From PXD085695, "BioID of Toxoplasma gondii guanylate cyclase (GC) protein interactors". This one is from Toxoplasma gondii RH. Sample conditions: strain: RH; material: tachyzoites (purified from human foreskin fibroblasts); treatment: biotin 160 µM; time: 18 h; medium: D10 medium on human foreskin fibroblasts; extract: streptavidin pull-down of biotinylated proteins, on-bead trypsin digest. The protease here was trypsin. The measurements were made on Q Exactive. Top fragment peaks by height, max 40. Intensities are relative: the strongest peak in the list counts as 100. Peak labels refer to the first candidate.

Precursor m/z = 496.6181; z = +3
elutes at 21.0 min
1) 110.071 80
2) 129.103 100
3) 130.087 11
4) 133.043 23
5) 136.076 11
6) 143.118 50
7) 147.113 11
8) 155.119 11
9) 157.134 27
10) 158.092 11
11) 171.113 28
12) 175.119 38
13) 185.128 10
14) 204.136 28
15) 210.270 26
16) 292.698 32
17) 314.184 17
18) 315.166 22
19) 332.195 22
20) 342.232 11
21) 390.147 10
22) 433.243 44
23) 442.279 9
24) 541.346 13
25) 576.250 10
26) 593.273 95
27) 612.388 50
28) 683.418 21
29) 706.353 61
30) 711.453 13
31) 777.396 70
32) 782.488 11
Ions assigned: y1 +K 147.113, y2 +G 204.136, y3 +Q 332.195, y4 +T 433.243, y5 +C(+57.02) 593.273, y6 +L 706.353, y7 +A 777.396, b2(2+) +KK 129.103, b4 +NA 442.279, b5 +V 541.346, b6 +A 612.388, b7 +V 711.453, b8 +A 782.488, y1-NH3 130.087, y3-H2O 314.184, y3-NH3 315.166, y5-NH3 576.250, AV-CO internal 143.118, AL-CO internal 157.134, AV internal 171.113, AL internal 185.128, C(+57.02)TQ internal 390.147, imm(C(cam)) 133.043
Interpretation: KKNAVAVALC(+57.02)TQGK
Conf.: secure
PTMs: carbamidomethylation on C10
Chemical formula: C63H114N20O19S
Monoisotopic mass: 1486.8290 Da
Precursor error: +2.3 ppm
Cleavages seen: 11 of 13
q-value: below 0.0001
Precursor neutral mass: 1486.832 Da